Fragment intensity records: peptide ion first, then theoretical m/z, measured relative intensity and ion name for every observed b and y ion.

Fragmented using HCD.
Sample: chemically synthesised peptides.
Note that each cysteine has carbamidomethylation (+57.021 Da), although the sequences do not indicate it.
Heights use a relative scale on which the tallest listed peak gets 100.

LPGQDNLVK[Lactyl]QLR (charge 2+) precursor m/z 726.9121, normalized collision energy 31
175.119 | 100 "y(1)"
211.144 | 11 "b(2)"
268.166 | 6 "b(3)"
288.203 | 21 "y(2)"
396.224 | 3 "b(4)"
416.262 | 16 "y(3)"
511.251 | 10 "b(5)"
593.333 | 6 "y(9)^2"
616.378 | 6 "y(4)"
621.844 | 2 "y(10)^2"
625.294 | 23 "b(6)"
670.370 | 91 "y(11)^2"
715.446 | 32 "y(5)"
738.378 | 4 "b(7)"
828.530 | 10 "y(6)"
942.573 | 20 "y(7)"
1037.563 | 3 "b(9)"
1057.600 | 5 "y(8)"
1185.659 | 8 "y(9)"
1242.680 | 30 "y(10)"
1339.733 | 1 "y(11)"

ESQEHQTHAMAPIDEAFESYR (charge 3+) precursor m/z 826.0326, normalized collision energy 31
175.119 | 17 "y(1)"
217.082 | 6 "b(2)"
338.182 | 100 "y(2)"
425.214 | 17 "y(3)"
489.207 | 45 "b(8)^2"
524.726 | 40 "b(9)^2"
554.257 | 12 "y(4)"
590.246 | 28 "b(10)^2"
611.242 | 2 "b(5)"
613.788 | 23 "y(10)^2"
625.765 | 32 "b(11)^2"
649.307 | 6 "y(11)^2"
674.291 | 14 "b(12)^2"
701.325 | 17 "y(5)"
772.362 | 15 "y(6)"
788.346 | 7 "b(14)^2"
840.348 | 8 "b(7)"
852.868 | 2 "b(15)^2"
869.399 | 3 "y(15)^2"
901.405 | 27 "y(7)"
933.428 | 7 "y(16)^2"
977.407 | 2 "b(8)"
1001.957 | 1 "y(17)^2"
1016.432 | 49 "y(8)"
1048.444 | 15 "b(9)"
1066.479 | 3 "y(18)^2"
1129.516 | 13 "y(9)"
1130.508 | 9 "y(19)^2"
1151.490 | 1 "b(20)^2"
1179.485 | 17 "b(10)"
1226.569 | 58 "y(10)"
1250.522 | 23 "b(11)"
1297.606 | 28 "y(11)"
1428.646 | 9 "y(12)"
1499.683 | 1 "y(13)"

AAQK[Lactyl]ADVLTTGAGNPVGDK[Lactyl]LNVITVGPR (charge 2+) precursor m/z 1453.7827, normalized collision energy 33
175.119 | 10 "y(1)"
271.140 | 17 "b(3)"
272.172 | 12 "y(2)"
329.193 | 73 "y(3)"
428.262 | 12 "y(4)"
471.256 | 41 "b(4)"
529.309 | 54 "y(5)"
542.293 | 23 "b(5)"
642.393 | 29 "y(6)"
657.320 | 25 "b(6)"
741.462 | 11 "y(7)"
756.389 | 36 "b(7)"
855.505 | 29 "y(8)"
869.473 | 20 "b(8)"
968.589 | 16 "y(9)"
1168.705 | 38 "y(10)"
1283.732 | 11 "y(11)"
1340.753 | 57 "y(12)"
1536.874 | 100 "y(14)"
1650.917 | 15 "y(15)"
1707.939 | 31 "y(16)"
1778.976 | 7 "y(17)"
1835.997 | 21 "y(18)"
1937.045 | 18 "y(19)"

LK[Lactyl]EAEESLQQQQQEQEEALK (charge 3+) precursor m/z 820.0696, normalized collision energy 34
147.113 | 87 "y(1)"
260.197 | 61 "y(2)"
314.207 | 52 "b(2)"
331.234 | 22 "y(3)"
443.250 | 100 "b(3)"
460.277 | 18 "y(4)"
514.287 | 15 "b(4)"
589.319 | 18 "y(5)"
717.378 | 25 "y(6)"
846.420 | 28 "y(7)"
859.404 | 25 "b(7)"
974.479 | 28 "y(8)"
1102.537 | 36 "y(9)"
1230.596 | 26 "y(10)"

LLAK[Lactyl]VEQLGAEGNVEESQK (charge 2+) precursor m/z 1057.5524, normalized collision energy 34
147.113 | 8 "y(1)"
227.175 | 37 "b(2)"
275.171 | 8 "y(2)"
298.213 | 14 "b(3)"
362.203 | 30 "y(3)"
491.246 | 32 "y(4)"
498.329 | 38 "b(4)"
510.236 | 2 "y(9)^2"
597.397 | 19 "b(5)"
620.289 | 41 "y(5)"
719.357 | 15 "y(6)"
726.440 | 7 "b(6)"
833.400 | 9 "y(7)"
854.498 | 12 "b(7)"
890.421 | 46 "y(8)"
967.582 | 5 "b(8)"
1019.464 | 29 "y(9)"
1090.501 | 22 "y(10)"
1147.523 | 100 "y(11)"
1260.607 | 43 "y(12)"
1388.665 | 10 "y(13)"
1517.708 | 32 "y(14)"
1616.776 | 19 "y(15)"

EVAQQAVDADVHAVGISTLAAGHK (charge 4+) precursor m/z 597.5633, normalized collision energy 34
147.113 | 23 "y(1)"
229.118 | 43 "b(2)"
284.172 | 10 "y(2)"
298.679 | 11 "y(6)^2"
300.155 | 10 "b(3)"
341.193 | 20 "y(3)"
392.719 | 6 "y(8)^2"
412.230 | 41 "y(4)"
428.214 | 7 "b(4)"
454.261 | 6 "y(14)^3"
483.267 | 100 "y(5)"
554.625 | 6 "y(17)^3"
596.352 | 28 "y(6)"
627.310 | 10 "b(6)"
631.354 | 23 "y(13)^2"
680.888 | 11 "y(14)^2"
697.399 | 20 "y(7)"
773.920 | 17 "y(16)^2"
784.431 | 43 "y(8)"
831.434 | 43 "y(17)^2"
880.968 | 22 "y(18)^2"
916.487 | 32 "y(19)^2"
954.537 | 53 "y(10)"
1053.605 | 24 "y(11)"
1124.642 | 32 "y(12)"
1261.701 | 9 "y(13)"

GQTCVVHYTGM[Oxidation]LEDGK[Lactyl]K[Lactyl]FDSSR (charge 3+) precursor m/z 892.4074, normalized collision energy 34
175.119 | 100 "y(1)"
186.087 | 36 "b(2)"
262.151 | 10 "y(2)"
287.135 | 9 "b(3)"
349.183 | 32 "y(3)"
406.201 | 9 "y(6)^2"
464.210 | 21 "y(4)"
611.278 | 45 "y(5)"
811.394 | 47 "y(6)"
1011.511 | 13 "y(7)"
1032.972 | 9 "b(17)^2"
1068.532 | 39 "y(8)"
1183.559 | 43 "y(9)"
1312.602 | 29 "y(10)"

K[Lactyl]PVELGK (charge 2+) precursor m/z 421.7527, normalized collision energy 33
147.113 | 31 "y(1)"
204.134 | 34 "y(2)"
298.176 | 13 "b(2)"
317.218 | 41 "y(3)"
321.695 | 29 "y(6)^2"
397.245 | 23 "b(3)"
446.261 | 33 "y(4)"
526.287 | 15 "b(4)"
545.329 | 31 "y(5)"
639.371 | 3 "b(5)"
642.382 | 100 "y(6)"
696.393 | 2 "b(6)"

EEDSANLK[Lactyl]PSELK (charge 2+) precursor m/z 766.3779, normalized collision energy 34
147.113 | 20 "y(1)"
259.092 | 10 "b(2)"
260.197 | 13 "y(2)"
374.119 | 7 "b(3)"
389.239 | 7 "y(3)"
461.151 | 3 "b(4)"
476.271 | 7 "y(4)"
532.189 | 3 "b(5)"
573.324 | 100 "y(5)"
773.440 | 32 "y(6)"
886.524 | 13 "y(7)"
1000.567 | 18 "y(8)"
1071.604 | 5 "y(9)"
1273.663 | 9 "y(11)"

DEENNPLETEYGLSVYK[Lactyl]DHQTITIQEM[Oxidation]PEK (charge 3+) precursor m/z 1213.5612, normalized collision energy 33
147.113 | 31 "y(1)"
245.077 | 66 "b(2)"
276.155 | 22 "y(2)"
373.208 | 100 "y(3)"
520.244 | 34 "y(4)"
602.205 | 28 "b(5)"
991.477 | 36 "y(8)"
1349.649 | 31 "y(22)^2"
1470.713 | 30 "y(24)^2"
1470.726 | 30 "y(12)"

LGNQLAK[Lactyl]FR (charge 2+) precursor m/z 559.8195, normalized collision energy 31
171.113 | 7 "b(2)"
175.119 | 21 "y(1)"
285.156 | 10 "b(3)"
322.187 | 13 "y(2)"
413.214 | 11 "b(4)"
474.767 | 3 "y(7)^2"
522.303 | 18 "y(3)"
526.298 | 2 "b(5)"
593.341 | 100 "y(4)"
597.336 | 2 "b(6)"
706.425 | 52 "y(5)"
834.483 | 21 "y(6)"
948.526 | 9 "y(7)"
1005.548 | 21 "y(8)"

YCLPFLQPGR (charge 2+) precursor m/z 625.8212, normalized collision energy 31
175.119 | 10 "y(1)"
324.101 | 52 "b(2)"
329.193 | 20 "y(3)"
407.732 | 20 "y(7)^2"
437.185 | 4 "b(3)"
457.252 | 9 "y(4)"
464.274 | 2 "y(8)^2"
570.336 | 8 "y(5)"
681.307 | 1 "b(5)"
717.404 | 8 "y(6)"
794.391 | 1 "b(6)"
814.457 | 100 "y(7)"
927.541 | 24 "y(8)"
1019.502 | 1 "b(8)"
1087.572 | 2 "y(9)"

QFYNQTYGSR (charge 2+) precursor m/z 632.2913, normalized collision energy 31
175.119 | 27 "y(1)"
262.151 | 9 "y(2)"
276.134 | 28 "b(2)"
319.172 | 38 "y(3)"
356.175 | 2 "y(6)^2"
413.196 | 5 "y(7)^2"
439.198 | 9 "b(3)"
482.236 | 41 "y(4)"
494.728 | 2 "y(8)^2"
553.241 | 3 "b(4)"
568.262 | 4 "y(9)^2"
583.283 | 71 "y(5)"
681.299 | 1 "b(5)"
711.342 | 37 "y(6)"
825.385 | 93 "y(7)"
945.410 | 1 "b(7)"
988.448 | 100 "y(8)"
1089.464 | 1 "b(9)"
1135.517 | 15 "y(9)"